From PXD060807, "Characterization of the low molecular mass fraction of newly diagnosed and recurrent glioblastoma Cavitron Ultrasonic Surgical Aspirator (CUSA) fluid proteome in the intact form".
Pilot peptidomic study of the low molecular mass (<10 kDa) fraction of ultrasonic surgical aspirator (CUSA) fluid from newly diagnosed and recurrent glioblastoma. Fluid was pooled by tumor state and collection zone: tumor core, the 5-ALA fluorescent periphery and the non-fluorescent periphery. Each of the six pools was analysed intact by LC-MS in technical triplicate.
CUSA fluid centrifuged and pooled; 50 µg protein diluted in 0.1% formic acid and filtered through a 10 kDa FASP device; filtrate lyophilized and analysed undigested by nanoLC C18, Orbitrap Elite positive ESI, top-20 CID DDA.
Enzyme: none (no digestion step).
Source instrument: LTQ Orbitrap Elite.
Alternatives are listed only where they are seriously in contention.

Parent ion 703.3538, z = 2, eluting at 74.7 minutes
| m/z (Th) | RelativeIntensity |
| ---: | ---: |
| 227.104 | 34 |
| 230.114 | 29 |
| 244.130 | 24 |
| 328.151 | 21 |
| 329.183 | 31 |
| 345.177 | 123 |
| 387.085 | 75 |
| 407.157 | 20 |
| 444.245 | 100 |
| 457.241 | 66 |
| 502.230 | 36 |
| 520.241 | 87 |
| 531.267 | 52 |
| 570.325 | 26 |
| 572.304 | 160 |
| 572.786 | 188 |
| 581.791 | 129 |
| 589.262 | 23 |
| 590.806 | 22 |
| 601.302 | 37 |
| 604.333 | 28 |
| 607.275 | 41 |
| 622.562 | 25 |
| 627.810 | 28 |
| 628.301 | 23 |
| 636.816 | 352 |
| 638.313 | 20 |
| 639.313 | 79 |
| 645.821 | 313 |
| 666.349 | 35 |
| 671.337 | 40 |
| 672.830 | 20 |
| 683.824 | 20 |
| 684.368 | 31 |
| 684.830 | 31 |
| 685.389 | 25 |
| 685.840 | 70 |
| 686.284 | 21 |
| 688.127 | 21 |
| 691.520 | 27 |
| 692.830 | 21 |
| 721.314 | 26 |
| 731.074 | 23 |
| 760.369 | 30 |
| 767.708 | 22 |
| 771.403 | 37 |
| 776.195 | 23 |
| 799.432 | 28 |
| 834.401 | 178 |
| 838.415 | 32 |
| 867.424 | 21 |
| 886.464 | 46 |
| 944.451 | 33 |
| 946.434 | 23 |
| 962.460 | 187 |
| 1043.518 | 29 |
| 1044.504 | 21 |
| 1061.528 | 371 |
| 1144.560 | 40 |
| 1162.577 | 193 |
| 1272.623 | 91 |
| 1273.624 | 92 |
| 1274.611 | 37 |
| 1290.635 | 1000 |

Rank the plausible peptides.
DFGSLSNLQVTQP (99%)

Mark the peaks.
244.13 → y_2
345.18 → y_3
444.25 → y_4
572.30 → y_5
685.39 → y_6
799.43 → y_7
886.46 → y_8
407.16 → b_4
520.24 → b_5
607.28 → b_6
721.31 → b_7
834.40 → b_8
962.46 → b_9
1061.53 → b_10
1162.58 → b_11
1290.64 → b_12
227.10 → y_2-NH3
328.15 → y_3-NH3
502.23 → b_5-H2O
589.26 → b_6-H2O
944.45 → b_9-H2O
1043.52 → b_10-H2O
1044.50 → b_10-NH3
1144.56 → b_11-H2O
1272.62 → b_12-H2O
230.11 → internal TQ
329.18 → internal QVT
457.24 → internal QVTQ
1273.62 → b_12-H2O isotope

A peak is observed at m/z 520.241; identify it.
Ion: b_5. m/z: 520.241. Corresponds to the first 5 residues (DFGSL), charge 1+.

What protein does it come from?
Small ribosomal subunit protein eS17 (RPS17, P08708), residues 110 to 122.